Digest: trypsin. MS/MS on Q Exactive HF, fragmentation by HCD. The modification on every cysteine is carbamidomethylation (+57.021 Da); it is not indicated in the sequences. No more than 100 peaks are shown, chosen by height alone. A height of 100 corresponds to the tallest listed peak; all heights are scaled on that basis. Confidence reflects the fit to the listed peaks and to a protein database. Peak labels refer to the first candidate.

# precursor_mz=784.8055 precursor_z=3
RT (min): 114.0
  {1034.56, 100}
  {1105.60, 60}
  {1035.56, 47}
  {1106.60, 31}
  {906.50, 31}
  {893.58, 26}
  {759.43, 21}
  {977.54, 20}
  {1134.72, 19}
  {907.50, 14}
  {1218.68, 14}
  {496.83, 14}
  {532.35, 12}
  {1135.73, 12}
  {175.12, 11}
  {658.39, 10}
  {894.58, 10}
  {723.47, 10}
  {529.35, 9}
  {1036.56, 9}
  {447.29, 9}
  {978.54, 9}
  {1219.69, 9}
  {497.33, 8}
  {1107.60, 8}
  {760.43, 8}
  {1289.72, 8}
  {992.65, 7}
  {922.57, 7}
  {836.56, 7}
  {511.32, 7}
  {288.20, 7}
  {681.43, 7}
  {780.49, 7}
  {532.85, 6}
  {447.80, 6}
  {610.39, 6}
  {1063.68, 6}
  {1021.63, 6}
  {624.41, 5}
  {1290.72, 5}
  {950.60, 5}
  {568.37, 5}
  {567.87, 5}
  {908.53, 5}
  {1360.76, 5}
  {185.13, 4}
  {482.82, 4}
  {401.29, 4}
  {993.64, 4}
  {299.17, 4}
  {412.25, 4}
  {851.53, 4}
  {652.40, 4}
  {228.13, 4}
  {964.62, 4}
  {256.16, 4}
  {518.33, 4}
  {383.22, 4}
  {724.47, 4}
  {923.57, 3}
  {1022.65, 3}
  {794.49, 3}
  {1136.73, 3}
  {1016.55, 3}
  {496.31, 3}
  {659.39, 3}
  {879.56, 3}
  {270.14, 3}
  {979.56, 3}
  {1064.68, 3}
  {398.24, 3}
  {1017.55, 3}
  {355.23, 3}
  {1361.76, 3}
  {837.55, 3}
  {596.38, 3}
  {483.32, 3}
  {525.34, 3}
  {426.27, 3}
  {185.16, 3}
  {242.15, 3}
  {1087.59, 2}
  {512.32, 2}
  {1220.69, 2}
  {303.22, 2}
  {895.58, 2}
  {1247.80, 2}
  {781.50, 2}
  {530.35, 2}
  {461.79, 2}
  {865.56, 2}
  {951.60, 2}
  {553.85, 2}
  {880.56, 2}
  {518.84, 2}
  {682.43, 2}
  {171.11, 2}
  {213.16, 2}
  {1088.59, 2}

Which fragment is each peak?
1034.56 [y(9)+], 1105.60 [y(10)+], 1035.56 [y(9)+ isotope], 1106.60 [y(10)+ isotope], 906.50 [y(7)+], 893.58 [b(9)+], 759.43 [y(6)+], 977.54 [y(8)+], 1134.72 [b(12)+], 907.50 [y(7)+ isotope], 1218.68 [y(11)+], 496.83 [b(10)++], 532.35 [b(11)++], 1135.73 [b(12)+ isotope], 175.12 [y(1)+], 658.39 [y(5)+], 894.58 [b(9)+ isotope], 723.47 [b(7)+], 529.35 [y(4)+], 1036.56 [y(9)+ 2nd isotope], 447.29 [b(9)++], 978.54 [y(8)+ isotope], 1219.69 [y(11)+ isotope], 497.33 [b(10)++ isotope], 1107.60 [y(10)+ 2nd isotope], 760.43 [y(6)+ isotope], 1289.72 [y(12)+], 992.65 [b(10)+], 836.56 [b(8)+], 288.20 [y(2)+], 532.85 [b(11)++ isotope], 447.80 [b(9)++ isotope], 610.39 [b(6)+], 1063.68 [b(11)+], 624.41 [b(13)++], 1290.72 [y(12)+ isotope], 568.37 [b(12)++ isotope], 567.87 [b(12)++], 1360.76 [y(13)+], 185.13 [int. AI], 401.29 [y(3)+], 993.64 [b(10)+ isotope], 299.17 [int. GVAA], 228.13 [int. GVA], 256.16 [int. AAI], 383.22 [int. PTAI], 1136.73 [b(12)+ 2nd isotope], 1016.55 [y(9)-H2O+], 496.31 [int. PTAII], 659.39 [y(5)+ isotope], 270.14 [int. PTA], 1064.68 [b(11)+ isotope], 398.24 [int. KPTA], 1017.55 [y(9)-H2O+ isotope], 355.23 [int. QIL], 1361.76 [y(13)+ isotope], 426.27 [int. VKPT], 185.16 [a(2)+], 242.15 [int. QI], 1087.59 [y(10)-H2O+], 1220.69 [y(11)+ 2nd isotope], 895.58 [b(9)+ 2nd isotope], 1247.80 [b(13)+], 530.35 [y(4)+ isotope], 171.11 [int. IG], 213.16 [b(2)+], 1088.59 [y(10)-H2O+ isotope]

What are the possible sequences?
* LVKPTAIIGVAAIAGAFTEQILR (confidence 99%)